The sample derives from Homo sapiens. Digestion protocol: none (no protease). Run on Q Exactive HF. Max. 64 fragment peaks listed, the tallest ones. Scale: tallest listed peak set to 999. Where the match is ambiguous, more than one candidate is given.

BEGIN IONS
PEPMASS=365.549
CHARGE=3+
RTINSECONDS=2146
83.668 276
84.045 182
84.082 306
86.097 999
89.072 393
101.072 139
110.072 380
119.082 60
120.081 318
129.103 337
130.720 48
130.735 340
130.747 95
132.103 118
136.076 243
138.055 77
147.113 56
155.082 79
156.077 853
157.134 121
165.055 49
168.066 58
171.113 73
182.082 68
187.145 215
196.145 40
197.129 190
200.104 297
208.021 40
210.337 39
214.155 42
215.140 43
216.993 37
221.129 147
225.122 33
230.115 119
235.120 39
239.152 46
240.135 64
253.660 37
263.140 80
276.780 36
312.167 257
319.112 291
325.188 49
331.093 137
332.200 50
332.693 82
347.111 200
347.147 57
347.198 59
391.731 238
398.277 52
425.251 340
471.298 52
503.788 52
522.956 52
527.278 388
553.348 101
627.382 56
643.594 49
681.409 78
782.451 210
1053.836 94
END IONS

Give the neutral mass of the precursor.
The calculation (m/z − 1.00728) × 3 returns 1093.625 Da.

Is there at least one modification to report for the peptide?
No modification to report.

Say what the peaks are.
156.077 is y1+ +H, 312.167 is y3+ +GV, 425.251 is y4+ +I, 553.348 is y5+ +K, 681.409 is y6+ +Q, 782.451 is y7+ +T, 391.731 is y7++, 200.104 is b2+ +AQ, 332.693 is y6-NH3++, 503.788 is y9-NH3++, 398.277 is int KIGV, 471.298 is int ITQK, 84.045 is Q-NH3 immonium, 84.082 is K-NH3 immonium, 86.097 is L/I immonium, 101.072 is Q immonium, 110.072 is H immonium

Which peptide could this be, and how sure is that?
AQITQKIGVH
Probability: 99%
Close rivals: none close

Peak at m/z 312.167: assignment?
Peak m/z 312.167 -> y3+: the last 3 residues (GVH), charge 1+.

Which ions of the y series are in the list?
y1, y3, y4, y5, y6 and y7.